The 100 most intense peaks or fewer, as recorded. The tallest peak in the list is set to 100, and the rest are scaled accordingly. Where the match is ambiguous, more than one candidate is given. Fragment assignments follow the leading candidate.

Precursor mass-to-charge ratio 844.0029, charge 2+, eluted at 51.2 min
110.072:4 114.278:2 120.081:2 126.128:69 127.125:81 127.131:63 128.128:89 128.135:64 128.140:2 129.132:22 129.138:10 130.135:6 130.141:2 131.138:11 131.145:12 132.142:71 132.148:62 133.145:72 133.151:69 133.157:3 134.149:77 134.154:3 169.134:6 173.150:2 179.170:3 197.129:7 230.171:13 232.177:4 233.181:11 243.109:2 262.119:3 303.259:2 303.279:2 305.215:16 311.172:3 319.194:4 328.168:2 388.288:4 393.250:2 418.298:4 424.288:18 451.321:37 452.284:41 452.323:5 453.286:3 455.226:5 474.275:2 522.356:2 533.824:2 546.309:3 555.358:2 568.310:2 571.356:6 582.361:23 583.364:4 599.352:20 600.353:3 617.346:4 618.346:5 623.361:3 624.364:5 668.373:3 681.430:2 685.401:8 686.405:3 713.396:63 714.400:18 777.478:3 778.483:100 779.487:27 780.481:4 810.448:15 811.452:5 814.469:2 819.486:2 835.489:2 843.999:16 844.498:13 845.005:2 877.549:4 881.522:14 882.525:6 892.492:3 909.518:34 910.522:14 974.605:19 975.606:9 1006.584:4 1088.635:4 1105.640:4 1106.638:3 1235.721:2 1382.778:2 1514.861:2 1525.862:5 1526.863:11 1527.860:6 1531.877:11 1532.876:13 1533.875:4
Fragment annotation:
451.321	y1 +K(tmtpro)
582.361	y2 +M
681.430	y3 +V
778.483	y4 +P
877.549	y5 +V
974.605	y6 +P
1235.721	y8 +FN
452.284	b1 +(tmtpro)-F
599.352	b2 +F
713.396	b3 +N
810.448	b4 +P
909.518	b5 +V
1105.640	b7 +PV
892.492	b5-NH3
424.288	a1
571.356	a2
685.401	a3
881.522	a5
835.489	parent-NH3^2
843.999	parent^2
169.134	internal PV-CO
197.129	internal PV
262.119	internal FN
311.172	internal NPV
328.168	internal PVM
393.250	internal PVPV
120.081	immonium F
305.215	whole tag
126.128	reporter ion
127.125	reporter ion
127.131	reporter ion
128.128	reporter ion
128.135	reporter ion
128.140	reporter ion
129.132	reporter ion
129.138	reporter ion
130.135	reporter ion
130.141	reporter ion
131.138	reporter ion
131.145	reporter ion
132.142	reporter ion
132.148	reporter ion
133.145	reporter ion
133.151	reporter ion
133.157	reporter ion
134.149	reporter ion
134.154	reporter ion
452.323	y1+i
453.286	b1+i
583.364	y2+i
600.353	b2+i
686.405	a3+i
714.400	b3+i
779.487	y4+i
811.452	b4+i
844.498	parent^2+i
845.005	parent^2+2i
882.525	a5+i
910.522	b5+i
975.606	y6+i
1106.638	b7+i
Proposed peptide: (tmtpro)-FFNPVPVMK(tmtpro)
Est. probability: 99%
Mods: a TMTpro tag on the N-terminus and a TMTpro tag on K9
Calculated monoisotopic mass: 1685.9824 Da
Mass error: +5.2 ppm
Explained intensity: 89%
Source protein: Hydroxyacyl-coenzyme A dehydrogenase, mitochondrial (HADH, Q16836)
Residues: 171-179
Organism: Homo sapiens
Measured neutral mass: 1685.991 Da
Residues the ladder does not order: none

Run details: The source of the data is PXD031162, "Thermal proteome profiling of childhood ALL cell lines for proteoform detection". This one is from Homo sapiens. Conditions of this sample: material: cells; health: childhood B cell precursor acute lymphoblastic leukemia; extract: soluble protein after heat treatment; fraction: 57. Protease for the digest: trypsin. Measured on Q Exactive HF (HCD).